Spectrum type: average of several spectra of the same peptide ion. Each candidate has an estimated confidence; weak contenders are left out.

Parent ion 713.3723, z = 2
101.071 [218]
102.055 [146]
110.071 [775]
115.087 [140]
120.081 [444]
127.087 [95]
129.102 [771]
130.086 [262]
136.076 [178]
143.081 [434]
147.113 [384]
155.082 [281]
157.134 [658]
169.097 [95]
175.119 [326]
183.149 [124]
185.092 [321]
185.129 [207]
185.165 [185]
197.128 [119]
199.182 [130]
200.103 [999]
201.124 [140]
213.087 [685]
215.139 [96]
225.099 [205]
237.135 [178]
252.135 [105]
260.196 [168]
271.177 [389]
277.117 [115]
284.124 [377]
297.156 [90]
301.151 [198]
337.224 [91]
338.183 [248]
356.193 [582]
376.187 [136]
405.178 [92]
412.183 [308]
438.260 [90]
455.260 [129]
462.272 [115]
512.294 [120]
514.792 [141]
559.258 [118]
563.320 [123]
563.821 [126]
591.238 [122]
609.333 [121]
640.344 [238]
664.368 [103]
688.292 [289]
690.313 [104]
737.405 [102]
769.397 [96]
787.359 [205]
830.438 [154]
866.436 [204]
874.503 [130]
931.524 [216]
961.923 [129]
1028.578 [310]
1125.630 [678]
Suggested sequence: ALPDAQFEVVHSL
Reliability: good, 90%
PTMs: none | Monoisotopic mass: 1424.7300 Da | Matched intensity: 32% | Source protein: Aspartate--ammonia ligase (asnA, P00963) | Position in protein: 61-73 | Species: Escherichia coli | Order not fixed by the main ion series: A1-L2, P3-Q6, F7-V9, H11-L13
Interpreted peaks: 101.07 imm(Q), 102.06 imm(E), 110.07 imm(H), 120.08 imm(F), 157.13 a2+, 185.13 b2+, 201.12 y2-H2O+, 284.12 PDA internal, 338.18 y3-H2O+, 356.19 y3+, 376.19 FEV internal, 405.18 QFE internal, 412.18 PDAQ internal, 455.26 y4+, 559.26 PDAQF internal, 688.29 PDAQFE internal, 830.44 y7+

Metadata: The sample material stems from Escherichia coli. Dissociation method: HCD.